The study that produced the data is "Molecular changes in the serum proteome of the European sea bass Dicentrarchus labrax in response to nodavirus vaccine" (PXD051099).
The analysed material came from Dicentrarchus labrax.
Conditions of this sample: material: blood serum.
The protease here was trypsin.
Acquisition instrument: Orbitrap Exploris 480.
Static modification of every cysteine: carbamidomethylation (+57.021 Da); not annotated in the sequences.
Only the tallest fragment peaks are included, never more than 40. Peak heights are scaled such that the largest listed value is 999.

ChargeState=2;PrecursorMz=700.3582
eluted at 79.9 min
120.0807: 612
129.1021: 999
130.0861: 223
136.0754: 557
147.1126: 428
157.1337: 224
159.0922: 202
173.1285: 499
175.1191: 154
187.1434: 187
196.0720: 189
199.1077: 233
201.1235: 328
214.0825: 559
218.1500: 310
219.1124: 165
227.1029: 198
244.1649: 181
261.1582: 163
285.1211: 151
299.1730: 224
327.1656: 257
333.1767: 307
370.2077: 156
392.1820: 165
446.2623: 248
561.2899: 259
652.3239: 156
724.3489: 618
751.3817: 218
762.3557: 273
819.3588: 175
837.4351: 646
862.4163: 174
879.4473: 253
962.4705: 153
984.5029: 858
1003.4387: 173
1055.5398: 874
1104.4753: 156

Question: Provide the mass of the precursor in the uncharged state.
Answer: Multiplying (m/z − 1.00728) by 2 gives a neutral mass of 1398.702 Da.

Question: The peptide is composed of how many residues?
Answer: Length: 13 residues.

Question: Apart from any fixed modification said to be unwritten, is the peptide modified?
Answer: Negative.

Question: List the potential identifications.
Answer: {"GSSIAFLYDIDAK": "99%"}

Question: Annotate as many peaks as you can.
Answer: 120.0807 immonium F, 129.1021 y1-H2O, 130.0861 y1-NH3, 136.0754 immonium Y, 147.1126 y1, 201.1235 y2-NH3, 214.0825 b3-H2O, 218.1500 y2, 219.1124 int(AF), 261.1582 int(FL), 327.1656 b4-H2O, 333.1767 y3, 392.1820 int(LYD), 446.2623 y4, 561.2899 y5, 724.3489 y6, 837.4351 y7, 984.5029 y8, 1055.5398 y9

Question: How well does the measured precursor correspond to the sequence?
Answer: The expected m/z is 700.3588, making the error -0.9 ppm.

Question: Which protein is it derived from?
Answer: Vitellogenin domain-containing protein (apobb.1, A0A8C4GX89), residues 2103 to 2115.

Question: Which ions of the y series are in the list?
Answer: y1, y2, y3, y4, y5, y6, y7, y8 and y9.